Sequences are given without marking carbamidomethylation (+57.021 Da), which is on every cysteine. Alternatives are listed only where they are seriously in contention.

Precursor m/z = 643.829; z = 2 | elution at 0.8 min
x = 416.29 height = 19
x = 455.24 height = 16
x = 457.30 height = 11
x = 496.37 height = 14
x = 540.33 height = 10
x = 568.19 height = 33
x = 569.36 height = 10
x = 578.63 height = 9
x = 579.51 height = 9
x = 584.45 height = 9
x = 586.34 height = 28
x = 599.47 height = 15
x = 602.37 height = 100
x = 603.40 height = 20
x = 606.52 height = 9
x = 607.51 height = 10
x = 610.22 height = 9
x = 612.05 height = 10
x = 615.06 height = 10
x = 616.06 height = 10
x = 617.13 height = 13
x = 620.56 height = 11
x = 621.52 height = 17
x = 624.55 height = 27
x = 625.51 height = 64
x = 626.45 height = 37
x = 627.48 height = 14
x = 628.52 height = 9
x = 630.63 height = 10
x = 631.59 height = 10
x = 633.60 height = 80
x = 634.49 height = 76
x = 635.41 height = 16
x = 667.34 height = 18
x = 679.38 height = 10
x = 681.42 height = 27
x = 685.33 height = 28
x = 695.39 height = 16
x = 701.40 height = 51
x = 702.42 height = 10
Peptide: EVEDLVN(+0.98)AQIR, probability 55% / EVEDLVNAQ(+0.98)IR, probability 5%
The doubt is over which residue is modified.
Observed mass: 1285.643 Da
Peak identities, assuming the first:
y3	416.29
b4-H2O	455.24
b5	586.34
y5	602.37
y5 isotope	603.40
b6-H2O	667.34
b6	685.33
y6	701.40
y6 isotope	702.42

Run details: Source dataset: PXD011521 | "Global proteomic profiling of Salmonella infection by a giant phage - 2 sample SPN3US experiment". Enzyme used for proteolysis: trypsin. Instrument: LTQ Orbitrap Velos. MS2 resolution: low (0.5 m/z tolerance).